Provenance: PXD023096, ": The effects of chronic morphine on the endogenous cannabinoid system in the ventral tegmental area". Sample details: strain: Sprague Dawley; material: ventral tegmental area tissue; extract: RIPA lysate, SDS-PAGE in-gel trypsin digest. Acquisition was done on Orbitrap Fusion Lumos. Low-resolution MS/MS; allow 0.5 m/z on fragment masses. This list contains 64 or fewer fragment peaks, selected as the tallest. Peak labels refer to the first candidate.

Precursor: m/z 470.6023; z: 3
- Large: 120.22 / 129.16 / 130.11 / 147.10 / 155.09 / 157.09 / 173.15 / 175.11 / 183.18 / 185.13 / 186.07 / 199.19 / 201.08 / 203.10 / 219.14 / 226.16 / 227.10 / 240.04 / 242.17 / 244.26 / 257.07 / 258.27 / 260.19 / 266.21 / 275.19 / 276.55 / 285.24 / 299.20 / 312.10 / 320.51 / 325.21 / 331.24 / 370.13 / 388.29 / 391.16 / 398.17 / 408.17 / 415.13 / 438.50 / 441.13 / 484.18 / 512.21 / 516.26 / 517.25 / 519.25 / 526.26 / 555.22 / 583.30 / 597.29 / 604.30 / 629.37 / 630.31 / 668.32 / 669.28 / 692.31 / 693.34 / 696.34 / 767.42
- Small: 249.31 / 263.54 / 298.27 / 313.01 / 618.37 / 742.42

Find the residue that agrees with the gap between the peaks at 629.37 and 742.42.
The residue matching the gap of 113.05 is leucine or isoleucine (L/I), residue mass 113.08.

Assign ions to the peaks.
147.10 y1, 260.19 y2, 331.24 y3, 516.26 y5, 629.37 y6, 742.42 y7, 398.17 b3, 526.26 b4, 597.29 b5, 299.20 b5++, 668.32 b6, 391.16 b7++, 242.17 y2-H2O, 370.13 a3, 517.25 y5 13C, 630.31 y6 13C, 669.28 b6 13C

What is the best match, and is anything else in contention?
LM(ox)HQAALLGQALK
Estimated confidence: 0.99
Competing matches: none

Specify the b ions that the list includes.
b3, b4, b5, b6 and b7.

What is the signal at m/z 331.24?
The peak at m/z 331.24 is y3: the last 3 residues (ALK), charge 1+.

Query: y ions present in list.
y1, y2, y3, y5, y6 and y7.

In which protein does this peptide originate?
Thioredoxin reductase 1, cytoplasmic (Txnrd1, O89049), residues 69 to 81.